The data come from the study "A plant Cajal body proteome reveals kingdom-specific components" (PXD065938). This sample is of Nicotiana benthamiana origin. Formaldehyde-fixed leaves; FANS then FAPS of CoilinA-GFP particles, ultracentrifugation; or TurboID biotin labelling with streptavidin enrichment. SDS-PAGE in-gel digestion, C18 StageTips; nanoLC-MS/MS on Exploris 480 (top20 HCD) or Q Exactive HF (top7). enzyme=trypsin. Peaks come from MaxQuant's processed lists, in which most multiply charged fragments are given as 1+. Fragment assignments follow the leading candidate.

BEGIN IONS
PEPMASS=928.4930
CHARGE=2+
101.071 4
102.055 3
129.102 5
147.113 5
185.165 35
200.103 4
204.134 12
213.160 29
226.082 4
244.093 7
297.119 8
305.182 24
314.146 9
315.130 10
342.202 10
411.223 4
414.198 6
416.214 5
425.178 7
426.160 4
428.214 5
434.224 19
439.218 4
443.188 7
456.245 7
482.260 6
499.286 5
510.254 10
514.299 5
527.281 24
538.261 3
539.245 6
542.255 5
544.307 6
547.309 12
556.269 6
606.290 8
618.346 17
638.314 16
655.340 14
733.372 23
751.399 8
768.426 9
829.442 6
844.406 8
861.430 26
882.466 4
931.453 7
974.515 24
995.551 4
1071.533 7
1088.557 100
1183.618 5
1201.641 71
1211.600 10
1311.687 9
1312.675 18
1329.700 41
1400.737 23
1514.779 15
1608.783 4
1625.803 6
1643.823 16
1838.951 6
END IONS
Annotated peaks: [(147.113, "y1+"), (204.134, "y2+"), (305.182, "y3+"), (434.224, "y4+"), (547.309, "y5+"), (618.346, "y6+"), (733.372, "y7+"), (861.430, "y8+"), (974.515, "y9+"), (1088.557, "y10+"), (1201.641, "y11+"), (1329.700, "y12+"), (1400.737, "y13+"), (1514.779, "y14+"), (1643.823, "y15+"), (213.160, "b2+"), (342.202, "b3+"), (456.245, "b4+"), (527.281, "b5+"), (655.340, "b6+"), (768.426, "b7+"), (882.466, "b8+"), (995.551, "b9+"), (129.102, "y1-H2O+"), (416.214, "y4-H2O+"), (844.406, "y8-NH3+"), (1071.533, "y10-NH3+"), (1311.687, "y12-H2O+"), (1312.675, "y12-NH3+"), (1625.803, "y15-H2O+"), (439.218, "b4-NH3+"), (510.254, "b5-NH3+"), (638.314, "b6-NH3+"), (751.399, "b7-NH3+"), (185.165, "a2+"), (499.286, "a5+"), (200.103, "int. AQ"), (226.082, "int. EN-H2O"), (244.093, "int. EN"), (297.119, "int. ENA-H2O"), (314.146, "int. NAQ"), (315.130, "int. ENA"), (414.198, "int. VENA"), (428.214, "int. LQDA"), (443.188, "int. ENAQ"), (101.071, "imm. Q"), (102.055, "imm. E")]
Suggested sequence: LVENAQINLQDALETGK - 0.99
Modified residues: none; Monoisotopic mass: 1854.9687 Da; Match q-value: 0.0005; Order not shown by the fragments: L1-V2